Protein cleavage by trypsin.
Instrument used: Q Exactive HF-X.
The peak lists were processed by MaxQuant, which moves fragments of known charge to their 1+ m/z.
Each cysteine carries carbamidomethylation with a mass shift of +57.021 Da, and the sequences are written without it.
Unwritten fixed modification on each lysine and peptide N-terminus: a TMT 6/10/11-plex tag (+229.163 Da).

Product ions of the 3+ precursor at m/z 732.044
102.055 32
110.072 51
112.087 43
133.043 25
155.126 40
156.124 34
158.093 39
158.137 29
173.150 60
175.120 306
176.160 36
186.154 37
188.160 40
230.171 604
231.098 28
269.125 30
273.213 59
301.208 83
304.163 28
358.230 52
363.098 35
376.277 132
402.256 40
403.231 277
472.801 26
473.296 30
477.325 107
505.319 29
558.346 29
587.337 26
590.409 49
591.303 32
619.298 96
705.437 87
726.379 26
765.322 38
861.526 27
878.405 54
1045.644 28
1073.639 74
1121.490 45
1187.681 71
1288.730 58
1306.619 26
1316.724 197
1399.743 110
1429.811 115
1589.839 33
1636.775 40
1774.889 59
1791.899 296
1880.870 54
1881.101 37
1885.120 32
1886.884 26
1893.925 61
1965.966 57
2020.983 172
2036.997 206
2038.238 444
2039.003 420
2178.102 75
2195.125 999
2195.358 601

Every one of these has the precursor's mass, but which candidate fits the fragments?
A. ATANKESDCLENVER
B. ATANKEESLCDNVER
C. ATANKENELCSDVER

C. b and y ions matched to peaks: 12 for A, 12 for B and 18 for C.

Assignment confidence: 99%
Fragment matches: 102.06 -> E immonium | 112.09 -> R-NH3 immonium | 133.04 -> C(cam) immonium | 158.09 -> y1-NH3 | 175.12 -> y1 | 230.17 -> whole tag | 273.21 -> a1 | 301.21 -> b1 | 304.16 -> y2 | 363.10 -> int(CSD) | 402.26 -> b2 | 403.23 -> y3 | 472.80 -> b5 2+ | 473.30 -> b3 | 587.34 -> b4 | 765.32 -> y6 | 878.41 -> y7 | 1045.64 -> a6 | 1073.64 -> b6 | 1121.49 -> y9 | 1187.68 -> b7 | 1288.73 -> a8 | 1316.72 -> b8 | 1429.81 -> b9 | 1589.84 -> b10 | 1774.89 -> b12-NH3 | 1791.90 -> b12 | 1893.93 -> y14